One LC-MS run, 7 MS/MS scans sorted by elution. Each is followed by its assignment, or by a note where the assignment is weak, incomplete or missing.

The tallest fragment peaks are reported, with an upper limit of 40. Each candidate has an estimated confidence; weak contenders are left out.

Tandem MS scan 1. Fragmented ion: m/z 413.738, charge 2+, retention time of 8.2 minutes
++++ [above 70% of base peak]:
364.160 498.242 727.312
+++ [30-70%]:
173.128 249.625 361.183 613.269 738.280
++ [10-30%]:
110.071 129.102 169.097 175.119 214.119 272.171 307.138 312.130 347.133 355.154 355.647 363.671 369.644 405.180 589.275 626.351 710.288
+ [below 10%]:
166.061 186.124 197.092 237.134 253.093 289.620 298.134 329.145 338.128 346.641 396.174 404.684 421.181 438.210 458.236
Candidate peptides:
#1 SLSKYTK (60%)
#2 another sequence or form (40%)
What each peak is: y1-H2O+ (129.102), a2+ (173.128), y5+ (626.351)

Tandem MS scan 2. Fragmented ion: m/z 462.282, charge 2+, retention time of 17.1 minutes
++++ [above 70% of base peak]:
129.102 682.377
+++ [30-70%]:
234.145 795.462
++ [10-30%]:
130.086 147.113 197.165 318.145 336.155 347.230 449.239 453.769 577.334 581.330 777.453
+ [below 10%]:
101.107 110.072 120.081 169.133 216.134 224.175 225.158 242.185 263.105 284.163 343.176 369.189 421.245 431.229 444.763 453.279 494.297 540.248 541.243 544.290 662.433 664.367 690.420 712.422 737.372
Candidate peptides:
#1 KLTSFISK (99%)
PTMs: none
What each peak is: a1+ (101.107), imm. F (120.081), y1-H2O+ (129.102), y1-NH3+ (130.086), y1+ (147.113), y2-H2O+ (216.134), b2-H2O+ (224.175), b2-NH3+ (225.158), y2+ (234.145), b2+ (242.185), internal TSF-H2O (318.145), internal TSF (336.155), y3+ (347.230), internal LTSF (449.239), precursor-H2O++ (453.279), precursor-NH3++ (453.769), y4+ (494.297), b5+ (577.334), y5+ (581.330), y6-H2O+ (664.367), y6+ (682.377), b6+ (690.420), b7+ (777.453), y7+ (795.462)

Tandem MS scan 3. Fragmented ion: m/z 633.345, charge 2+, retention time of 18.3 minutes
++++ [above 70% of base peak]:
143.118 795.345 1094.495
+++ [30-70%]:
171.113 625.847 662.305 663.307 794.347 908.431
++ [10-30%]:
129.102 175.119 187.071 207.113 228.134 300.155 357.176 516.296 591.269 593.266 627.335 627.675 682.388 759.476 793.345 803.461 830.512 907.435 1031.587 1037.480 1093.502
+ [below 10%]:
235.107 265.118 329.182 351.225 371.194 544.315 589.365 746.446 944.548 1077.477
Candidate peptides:
#1 SFSNAGLSIGGKK (90%)
PTMs: none
What each peak is: y1-H2O+ (129.102), a2+ (207.113), b2+ (235.107), y11++ (516.296), y6+ (589.365), y8+ (759.476), y9+ (830.512), y10+ (944.548), y11+ (1031.587)

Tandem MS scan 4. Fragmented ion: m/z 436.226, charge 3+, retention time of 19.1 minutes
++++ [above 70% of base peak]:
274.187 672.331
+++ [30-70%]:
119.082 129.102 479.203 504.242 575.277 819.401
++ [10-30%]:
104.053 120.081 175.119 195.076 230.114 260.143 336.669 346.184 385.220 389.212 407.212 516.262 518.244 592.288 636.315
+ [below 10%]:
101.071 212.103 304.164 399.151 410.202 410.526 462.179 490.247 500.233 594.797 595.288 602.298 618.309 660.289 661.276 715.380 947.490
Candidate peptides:
#1 MKDGAVLINCSR (90%)
PTMs: none
What each peak is: imm. M (104.053), y1+ (175.119), b2+ (260.143), y4-NH3+ (462.179), y4+ (479.203), y5+ (592.288), b6+ (602.298), b7+ (715.380)
Apparently also in the isolation window: TQMKFPADDVR [z=3] - b2+ (230.114), y2+ (274.187), y3+ (389.212), y4+ (504.242), y5+ (575.277), b5+ (636.315), y6+ (672.331), y7+ (819.401), y8+ (947.490)

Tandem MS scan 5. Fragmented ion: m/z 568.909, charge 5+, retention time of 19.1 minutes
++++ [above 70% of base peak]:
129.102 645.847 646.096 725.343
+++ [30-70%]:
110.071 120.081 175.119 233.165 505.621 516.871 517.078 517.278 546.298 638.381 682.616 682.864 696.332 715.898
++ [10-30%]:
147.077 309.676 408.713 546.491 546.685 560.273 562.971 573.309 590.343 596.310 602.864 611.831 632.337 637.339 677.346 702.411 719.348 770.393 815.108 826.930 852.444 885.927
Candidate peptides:
#1 IFHNALHINKLEHQLQMRHPAHR (90%)
PTMs: none
What each peak is: imm. H (110.071), imm. F (120.081), y1+ (175.119), a2+ (233.165), b7-NH3++ (408.713), y9++ (573.309), y15+++ (632.337), y10++ (637.339), b12++ (715.898), y12++ (770.393), y20+++ (815.108), y13++ (826.930)

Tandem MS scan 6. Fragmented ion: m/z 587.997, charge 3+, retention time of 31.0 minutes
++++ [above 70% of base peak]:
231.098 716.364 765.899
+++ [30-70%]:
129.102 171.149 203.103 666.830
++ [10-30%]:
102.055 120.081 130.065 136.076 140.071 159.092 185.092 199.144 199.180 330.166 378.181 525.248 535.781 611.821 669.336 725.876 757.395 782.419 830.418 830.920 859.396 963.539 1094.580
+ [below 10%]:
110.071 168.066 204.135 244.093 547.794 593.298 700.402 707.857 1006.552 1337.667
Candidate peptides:
#1 VVILDGAMGTNIQKFR (90%)
PTMs: none
What each peak is: imm. F (120.081), a2+ (171.149), b2+ (199.144), internal DGA (244.093), y9++ (547.794), y11++ (611.821), y12++ (669.336), y13++ (725.876), y14++ (782.419), y8+ (963.539), y9+ (1094.580), y12+ (1337.667)

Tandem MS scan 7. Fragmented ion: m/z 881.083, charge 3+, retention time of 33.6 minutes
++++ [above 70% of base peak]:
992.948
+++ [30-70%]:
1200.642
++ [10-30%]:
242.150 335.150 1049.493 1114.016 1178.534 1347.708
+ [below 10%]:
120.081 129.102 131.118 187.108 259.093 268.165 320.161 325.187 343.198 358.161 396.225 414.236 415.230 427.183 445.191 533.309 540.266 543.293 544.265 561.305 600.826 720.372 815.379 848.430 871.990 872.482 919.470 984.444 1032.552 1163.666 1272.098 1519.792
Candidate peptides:
#1 VSVEELPEEYSGSMTLGRNLDGCR (90%)
PTMs: none
What each peak is: b2+ (187.108), internal EE (259.093), b3-H2O+ (268.165), y3+ (335.150), internal VEE (358.161), internal SVEE (445.191), b5+ (544.265), y15++ (815.379), y18-NH3++ (984.444), y18++ (992.948), y19++ (1049.493), y20++ (1114.016), y21++ (1178.534)
Apparently also in the isolation window: LQTAFPALAQTQLCQK [z=2] - b2+ (242.150), b3+ (343.198), b4+ (414.236), b5+ (561.305), y6+ (720.372), y7+ (848.430), y8+ (919.470), y9+ (1032.552), y11+ (1200.642), y12+ (1347.708), y14+ (1519.792)

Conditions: The sample was sourced from Akkermansia muciniphila ATCC BAA-835. Peptides were generated by digestion with trypsin. Acquisition: HCD on Orbitrap Exploris 480.